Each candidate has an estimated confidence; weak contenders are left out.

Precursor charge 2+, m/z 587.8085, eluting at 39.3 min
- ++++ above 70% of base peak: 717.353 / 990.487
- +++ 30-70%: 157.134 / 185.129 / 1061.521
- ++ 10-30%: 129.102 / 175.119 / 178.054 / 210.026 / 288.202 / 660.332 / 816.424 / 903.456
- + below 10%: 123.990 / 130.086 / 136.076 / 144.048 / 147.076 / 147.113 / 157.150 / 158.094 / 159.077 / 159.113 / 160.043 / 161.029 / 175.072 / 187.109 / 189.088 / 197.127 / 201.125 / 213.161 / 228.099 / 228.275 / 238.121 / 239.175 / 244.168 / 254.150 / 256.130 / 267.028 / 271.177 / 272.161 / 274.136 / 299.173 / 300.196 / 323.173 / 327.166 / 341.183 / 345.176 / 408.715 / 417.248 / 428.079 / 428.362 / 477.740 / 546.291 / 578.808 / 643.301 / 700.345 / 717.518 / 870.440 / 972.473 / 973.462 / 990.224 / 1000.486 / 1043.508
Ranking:
  IASSVGNEELR (99%)
Mods: none
Formula: C48H83N15O19
Precursor error: +3.0 ppm
Explained intensity: 78%
Cleavages seen: 10 of 10
Measured neutral mass: 1173.602 Da
Stretches of unproven order: none
Fragment annotation: y6+ 717.353 | y9+ 990.487 | a2+ 157.134 | b2+ 185.129 | y10+ 1061.521 | y8+ 903.456 | y7+ 816.424 | y1+ 175.119 | y2+ 288.202 | y5+ 660.332 | y4+ 546.291 | precursor-H2O++ 578.808 | b4-H2O+ 341.183 | y3+ 417.248 | b3+ 272.161 | int. SV-CO 159.113 | y10-H2O+ 1043.508 | b3-H2O+ 254.150 | int. AS 159.077 | int. SV 187.109 | b10+ 1000.486 | int. SS 175.072 | y9-NH3+ 973.462 | y2-NH3+ 271.177 | y9-H2O+ 972.473 | int. SS-CO 147.076 | y5-NH3+ 643.301 | y7++ 408.715 | a3+ 244.168 | y1-NH3+ 158.094 | int. ASSV 345.176

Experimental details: Origin (species): Temnothorax nylanderi. enzyme=trypsin. MS/MS on Q Exactive HF, fragmentation by HCD.